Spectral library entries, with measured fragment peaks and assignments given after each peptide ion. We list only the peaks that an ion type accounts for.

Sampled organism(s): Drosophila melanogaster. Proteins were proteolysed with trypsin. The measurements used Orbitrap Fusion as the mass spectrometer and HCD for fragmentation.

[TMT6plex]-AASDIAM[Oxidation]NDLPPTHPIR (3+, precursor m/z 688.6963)
110.071	142	imm(H)
159.076	40	internal-AS
175.119	139	y1
195.113	37	internal-PP
199.108	33	internal-PT
219.080	38	internal-AM[Oxidation]
230.076	52	internal-ND
230.170	385	cleaved tag
262.086	69	internal-M[Oxidation]N
273.212	30	a1
301.207	58	b1
336.168	52	internal-PTH
360.711	61	y6^2+
368.230	78	y3-NH3
372.245	37	b2
377.112	100	internal-M[Oxidation]ND
385.255	177	y3
409.237	152	y7^2+
433.219	122	internal-PPTH
448.149	37	internal-AM[Oxidation]ND
459.277	56	b3
522.315	100	y4
546.307	47	a4
574.303	999	b4
720.414	310	y6
758.424	516	b6
800.441	72	y7-NH3
817.467	604	y7
905.457	37	b7
930.551	123	y8
1070.531	63	b9-CH4SO
1071.534	82	b9-CH4SO isotope
1134.527	47	b9
Estimated confidence: 0.99

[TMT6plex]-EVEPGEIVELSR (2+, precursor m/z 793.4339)
112.087	133	imm(R-NH3)
155.081	98	internal-PG
158.092	242	y1-NH3
175.119	565	y1
230.170	956	cleaved tag
245.124	94	y2-NH3
262.151	104	y2
284.124	220	internal-EPG
331.218	328	a1
359.212	491	b1
375.234	133	y3
397.208	131	internal-PGEI
430.286	123	a2
458.280	216	b2
504.277	125	y4
559.328	121	a3
587.324	514	b3
603.342	84	y5
625.319	160	internal-PGEIVE
741.398	97	b5
784.435	122	precursor-H2O^2+
870.439	343	b6
902.492	111	y8
983.523	252	b7
999.545	999	y9
1082.595	89	b8
1128.583	168	y10
1227.654	264	y11
Estimated confidence: 0.99

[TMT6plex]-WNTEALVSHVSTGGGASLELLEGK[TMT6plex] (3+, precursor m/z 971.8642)
110.071	999	imm(H)
197.103	114	internal-SH-CO
225.098	98	internal-SH
230.170	381	cleaved tag
324.166	68	internal-VSH
376.276	136	y1
433.297	248	y2
562.340	122	y3
675.425	196	y4
683.870	63	b10^2+
684.367	81	b10^2+ isotope
760.383	102	b4
788.507	125	y5
831.419	495	b5
917.558	66	y6
944.504	413	b6
1043.571	280	b7
1112.594	103	b8-H2O
1113.598	142	b8-H2O isotope
1130.605	295	b8
Estimated confidence: 0.99

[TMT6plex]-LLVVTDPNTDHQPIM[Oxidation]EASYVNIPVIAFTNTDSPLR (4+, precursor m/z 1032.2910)
110.071	159	imm(H)
120.081	115	imm(F)
136.076	811	imm(Y)
169.133	453	internal-PV-CO
175.119	172	y1
183.149	57	internal-PI-CO
197.128	475	internal-PV
211.144	58	internal-PI
214.118	106	internal-VN
223.107	69	internal-SY-CO
228.134	67	y4-NH3^2+
230.170	246	cleaved tag
235.144	78	internal-YV-CO
251.102	50	internal-SY
263.139	46	internal-YV
266.125	46	internal-HQ
277.085	133	internal-M[Oxidation]E
310.212	173	internal-IPV
315.260	65	a1
343.254	221	b1
358.180	67	internal-PIM[Oxidation]
368.228	96	y3-NH3
377.182	48	internal-YVN
381.249	99	internal-PVIA
385.255	109	y3
456.338	263	b2
472.287	511	y4
487.222	54	internal-PIM[Oxidation]E
555.406	353	b3
558.260	65	internal-PIM[Oxidation]EA
587.315	48	y5
654.475	288	b4
693.293	142	internal-PNTDHQ
717.893	145	b11^2+
755.524	118	b5
772.916	79	b12-H2O^2+
781.921	413	b12^2+
802.403	135	y7
870.549	972	b6
886.990	356	b14^2+
903.451	210	y8
960.508	119	b15^2+
961.009	247	b15^2+ isotope
1025.032	94	b16^2+
1025.530	178	b16^2+ isotope
1050.523	326	y9
1060.550	97	b17^2+
1095.058	190	b18-H2O^2+
1095.560	365	b18-NH3^2+
1104.064	130	b18^2+
1121.557	352	y10
1176.589	51	b19-H2O^2+
1177.090	117	b19-NH3^2+
1234.643	208	y11
1235.639	239	y11 isotope
1297.718	146	b10
1333.716	89	y12
1412.754	51	y13-H2O
1413.746	64	y13-NH3
1430.762	999	y13
1434.781	92	b11
1562.833	123	b12
1563.835	148	b12 isotope
1657.890	49	y15
1658.888	56	y15 isotope
Estimated confidence: 0.99